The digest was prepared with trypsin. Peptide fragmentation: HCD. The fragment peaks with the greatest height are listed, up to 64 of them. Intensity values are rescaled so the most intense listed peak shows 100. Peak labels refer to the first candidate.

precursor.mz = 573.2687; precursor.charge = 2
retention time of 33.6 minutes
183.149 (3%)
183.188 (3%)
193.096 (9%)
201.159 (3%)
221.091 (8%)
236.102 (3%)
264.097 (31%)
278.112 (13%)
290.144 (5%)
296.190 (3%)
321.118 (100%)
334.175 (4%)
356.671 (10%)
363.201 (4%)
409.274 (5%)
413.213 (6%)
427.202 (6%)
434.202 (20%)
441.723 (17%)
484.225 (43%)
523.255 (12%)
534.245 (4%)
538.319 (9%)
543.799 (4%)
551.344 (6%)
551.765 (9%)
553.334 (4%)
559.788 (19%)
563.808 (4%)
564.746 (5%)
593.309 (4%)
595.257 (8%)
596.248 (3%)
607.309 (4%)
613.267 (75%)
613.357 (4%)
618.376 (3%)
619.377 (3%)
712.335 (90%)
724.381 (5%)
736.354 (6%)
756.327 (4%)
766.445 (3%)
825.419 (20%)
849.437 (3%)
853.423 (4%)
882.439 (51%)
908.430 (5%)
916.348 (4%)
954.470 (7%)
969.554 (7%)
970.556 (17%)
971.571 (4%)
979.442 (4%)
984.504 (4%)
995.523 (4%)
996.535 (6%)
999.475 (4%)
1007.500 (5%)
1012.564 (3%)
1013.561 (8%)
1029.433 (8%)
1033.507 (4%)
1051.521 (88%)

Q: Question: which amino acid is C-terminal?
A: That is arginine (R).

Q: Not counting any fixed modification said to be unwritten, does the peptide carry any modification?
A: Yes - carbamylation on the N-terminus.

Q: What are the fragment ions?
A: {"int(YG-CO)": 193.10, "int(YG)": 221.09, "a(2)": 236.10, "b(2)": 264.10, "y(2)": 290.14, "b(3)": 321.12, "int(YGL)": 334.18, "y(6)++": 356.67, "y(7)++": 413.21, "y(3)": 427.20, "b(4)": 434.20, "y(8)++": 441.72, "y(4)": 484.23, "y(9)++": 523.26, "y(5)-H2O": 595.26, "y(5)": 613.27, "y(6)": 712.34, "y(7)": 825.42, "y(8)": 882.44}

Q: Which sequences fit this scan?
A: [+43.0058]-GYGLVEGHDR
ID confidence: 99%
Alternative assignments: n/a

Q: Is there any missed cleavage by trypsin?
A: No missed sites.